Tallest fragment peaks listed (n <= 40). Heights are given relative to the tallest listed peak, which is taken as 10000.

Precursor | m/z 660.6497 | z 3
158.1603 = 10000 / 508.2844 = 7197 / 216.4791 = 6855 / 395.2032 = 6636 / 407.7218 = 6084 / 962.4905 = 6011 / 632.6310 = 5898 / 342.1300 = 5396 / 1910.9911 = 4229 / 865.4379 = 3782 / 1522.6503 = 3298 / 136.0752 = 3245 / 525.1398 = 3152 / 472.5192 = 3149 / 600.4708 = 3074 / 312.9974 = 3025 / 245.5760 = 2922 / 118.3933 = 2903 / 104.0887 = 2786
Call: SVVC(+57.02)QESDLPDELLYGR [90%]
Modified residues: carbamidomethylation on C4
Molecular formula: C84H134N22O31S
Precursor error: -1.7 ppm
Bonds covered: 4 of 16
From protein: LanC-like protein 2 (LANCL2, Q9NS86)
Location: 184-200
Observed mass: 1978.927 Da
Order not fixed by the main ion series: S1-L9, D11-L13, Y15-R17
Interpreted peaks: 136.0752 is Y immonium, 342.1300 is internal-PDE, 395.2032 is y3+, 508.2844 is y4+, 865.4379 is y7+, 962.4905 is y8+

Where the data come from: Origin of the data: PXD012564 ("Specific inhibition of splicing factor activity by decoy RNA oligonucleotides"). Sample species: Homo sapiens. Sample conditions: strain: HEK293; material: nuclear extract; extract: biotinylated RNA oligonucleotide pull-down. Proteins were proteolysed with trypsin. The peptides were measured on Q Exactive. Where isotope peaks gave a fragment's charge, it was converted to its singly charged m/z.